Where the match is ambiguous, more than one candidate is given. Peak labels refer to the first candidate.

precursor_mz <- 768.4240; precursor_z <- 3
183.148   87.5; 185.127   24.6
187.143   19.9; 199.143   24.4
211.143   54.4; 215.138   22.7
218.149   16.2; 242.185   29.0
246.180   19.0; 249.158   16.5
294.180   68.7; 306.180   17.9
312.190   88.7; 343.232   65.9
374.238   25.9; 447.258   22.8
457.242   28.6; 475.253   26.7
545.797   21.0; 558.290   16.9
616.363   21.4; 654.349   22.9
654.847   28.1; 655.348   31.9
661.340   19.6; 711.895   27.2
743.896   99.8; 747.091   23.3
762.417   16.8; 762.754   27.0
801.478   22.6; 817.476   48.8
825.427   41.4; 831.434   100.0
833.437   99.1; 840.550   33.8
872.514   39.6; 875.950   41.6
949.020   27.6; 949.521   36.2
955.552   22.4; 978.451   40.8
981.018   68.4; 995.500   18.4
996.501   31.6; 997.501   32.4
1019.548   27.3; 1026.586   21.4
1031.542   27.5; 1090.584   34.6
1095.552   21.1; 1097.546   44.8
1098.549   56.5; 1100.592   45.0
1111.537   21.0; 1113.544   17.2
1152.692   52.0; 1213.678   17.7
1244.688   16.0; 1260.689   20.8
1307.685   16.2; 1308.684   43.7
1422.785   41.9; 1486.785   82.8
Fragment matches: 743.90 [y14^2+]; 312.19 [int. LTP]; 1486.79 [y14]; 294.18 [int. LTP-H2O]; 981.02 [y18^2+]; 343.23 [b3]; 817.48 [b7]; 1422.79 [y14-CH4SO]; 875.95 [y16^2+]; 825.43 [y15^2+]; 949.52 [y18-CH4SO^2+ 13C]; 242.19 [b2]; 949.02 [y18-CH4SO^2+]; 1031.54 [y19^2+]; 711.90 [y14-CH4SO^2+]; 762.75 [precursor-NH3^3+]; 475.25 [int. PITY]; 374.24 [y4]; 747.09 [precursor-CH4SO^3+]; 654.35 [y18^3+]; 616.36 [y6]; 246.18 [y2]; 762.42 [precursor-H2O^3+]
ID: KLTPITYPQGLAM(ox)AK(cm)EIGAVK [35%]
Neutral mass: 2302.250 Da

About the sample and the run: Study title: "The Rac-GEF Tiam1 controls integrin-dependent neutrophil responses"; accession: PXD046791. Taxonomy: Mus musculus. The digest was prepared with trypsin. Acquisition details: instrument Orbitrap Fusion Lumos, fragmentation HCD.